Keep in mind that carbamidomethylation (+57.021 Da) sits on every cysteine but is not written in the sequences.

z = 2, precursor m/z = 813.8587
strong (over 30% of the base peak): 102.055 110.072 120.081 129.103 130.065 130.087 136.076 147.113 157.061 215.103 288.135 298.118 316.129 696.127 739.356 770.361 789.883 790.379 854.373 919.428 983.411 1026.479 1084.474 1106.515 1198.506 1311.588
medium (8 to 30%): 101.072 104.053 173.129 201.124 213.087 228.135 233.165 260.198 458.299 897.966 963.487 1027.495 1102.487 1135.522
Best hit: EWLNTEDSM(ox)NMLK (0.65); EWLNTEDSMNM(ox)LK (0.30)
The peaks do not settle the modification site.
Protein match: 17-beta-hydroxysteroid dehydrogenase type 6 (HSD17B6, O14756) | Observed mass: 1625.703 Da
Identified fragments for the first candidate: 147.113 = y1 | 260.198 = y2 | 854.373 = y7 | 983.411 = y8 | 1084.474 = y9 | 1198.506 = y10 | 1311.588 = y11 | 316.129 = b2 | 129.103 = y1-H2O | 130.087 = y1-NH3 | 790.379 = y7-CH4SO | 298.118 = b2-H2O | 102.055 = a1 | 288.135 = a2 | 228.135 = internal-LN | 104.053 = M immonium

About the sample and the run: The analysed material came from Homo sapiens. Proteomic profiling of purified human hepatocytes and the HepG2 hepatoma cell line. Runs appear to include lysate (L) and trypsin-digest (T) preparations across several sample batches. Conditions of this sample: method: Q Exactive, LC-MS/MS. Dissociation method: HCD.